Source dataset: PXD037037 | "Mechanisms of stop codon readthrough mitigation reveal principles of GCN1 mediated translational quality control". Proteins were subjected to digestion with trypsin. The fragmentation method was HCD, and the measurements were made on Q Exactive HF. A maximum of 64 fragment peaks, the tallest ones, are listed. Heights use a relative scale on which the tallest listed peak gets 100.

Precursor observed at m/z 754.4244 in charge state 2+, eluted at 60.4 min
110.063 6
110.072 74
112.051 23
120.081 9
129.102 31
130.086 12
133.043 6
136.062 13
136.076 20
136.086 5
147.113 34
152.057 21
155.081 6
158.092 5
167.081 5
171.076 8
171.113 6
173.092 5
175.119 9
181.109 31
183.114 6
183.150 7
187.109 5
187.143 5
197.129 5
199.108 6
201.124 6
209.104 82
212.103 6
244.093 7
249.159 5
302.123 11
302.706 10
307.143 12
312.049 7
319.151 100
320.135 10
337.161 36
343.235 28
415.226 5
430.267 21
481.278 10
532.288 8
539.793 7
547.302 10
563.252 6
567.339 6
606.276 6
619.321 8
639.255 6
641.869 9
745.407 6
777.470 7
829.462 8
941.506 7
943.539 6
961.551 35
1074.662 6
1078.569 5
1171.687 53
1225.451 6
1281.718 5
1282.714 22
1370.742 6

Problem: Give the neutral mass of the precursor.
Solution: With 1.00728 as the proton mass, (m/z − 1.00728) × 2 = 1506.834 Da.

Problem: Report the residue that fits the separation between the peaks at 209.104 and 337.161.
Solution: The spacing of 128.057 matches glutamine (Q), whose residue mass is 128.059.

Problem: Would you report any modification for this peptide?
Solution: Negative.

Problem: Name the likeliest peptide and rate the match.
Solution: HAQPLPSPLHSPVK [99%]

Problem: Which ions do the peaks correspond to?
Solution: imm H 110.072, y1-H2O 129.102, y1-NH3 130.086, y1 147.113, a2 181.109, PV internal 197.129, b2 209.104, b3-H2O 319.151, b3-NH3 320.135, b3 337.161, y3 343.235, y4 430.267, y9(2+) 481.278, PSPLH internal 532.288, b10(2+) 539.793, b5 547.302, PSPLHS internal 619.321, y12-NH3(2+) 641.869, y7 777.470, y9-H2O 943.539, y9 961.551, b10 1078.569, y11 1171.687, y12-H2O 1281.718, y12-NH3 1282.714

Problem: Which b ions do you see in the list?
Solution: b2, b3, b5 and b10.

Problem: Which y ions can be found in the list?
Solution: y1, y3, y4, y7, y9 and y11.

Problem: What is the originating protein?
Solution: Ras-associating domain-containing protein (lin-33, Q9TYQ5, Caenorhabditis elegans), residues 52 to 65.

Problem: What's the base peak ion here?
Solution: For m/z 319.151, the assignment is b3-H2O: the first 3 residues (HAQ), charge 1+ after loss of water.